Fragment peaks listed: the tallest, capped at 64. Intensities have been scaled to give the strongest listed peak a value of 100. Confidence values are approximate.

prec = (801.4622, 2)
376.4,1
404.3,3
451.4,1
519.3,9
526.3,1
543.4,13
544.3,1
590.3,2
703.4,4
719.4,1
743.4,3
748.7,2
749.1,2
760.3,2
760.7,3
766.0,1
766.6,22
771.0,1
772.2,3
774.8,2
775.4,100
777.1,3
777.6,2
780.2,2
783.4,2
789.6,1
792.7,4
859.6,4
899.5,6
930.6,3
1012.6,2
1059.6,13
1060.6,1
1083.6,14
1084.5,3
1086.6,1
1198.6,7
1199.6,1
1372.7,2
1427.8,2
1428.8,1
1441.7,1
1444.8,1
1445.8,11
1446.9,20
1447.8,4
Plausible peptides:
1. (tmtpro)-VDALGVAEPSIAR: 99%
Monoisotopic mass: 1600.9109 Da | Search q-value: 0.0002 | From protein: Multifunctional fusion protein (secF, A0A291Q185) | Position in protein: 68-80 | Organism: Streptomyces formicae | Neutral mass: 1600.910 Da | Residues the ladder does not order: P9-A12
Annotated peaks:
y11 1083.6
y5 543.4
b8 1059.6
b2 519.3
y12 1198.6
y9 899.5
precursor-H2O 2+ 792.7
b4 703.4
b6 859.6
b1 404.3
b7 930.6
y7 743.4
y11 isotope 1084.5
y10 1012.6
b3 590.3
b5 760.3
b12 1427.8
b12 isotope 1428.8
y12 isotope 1199.6
y5 isotope 544.3
b8 isotope 1060.6

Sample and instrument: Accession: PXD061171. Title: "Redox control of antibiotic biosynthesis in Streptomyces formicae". Sample source (organism): Streptomyces formicae. The sample: material: whole-cell biomass; medium: SFM agar; time: 5 days growth. Peptides were generated by digestion with trypsin. These are CID spectra acquired on Orbitrap Eclipse. The fragment scans are low resolution (about ±0.5 m/z).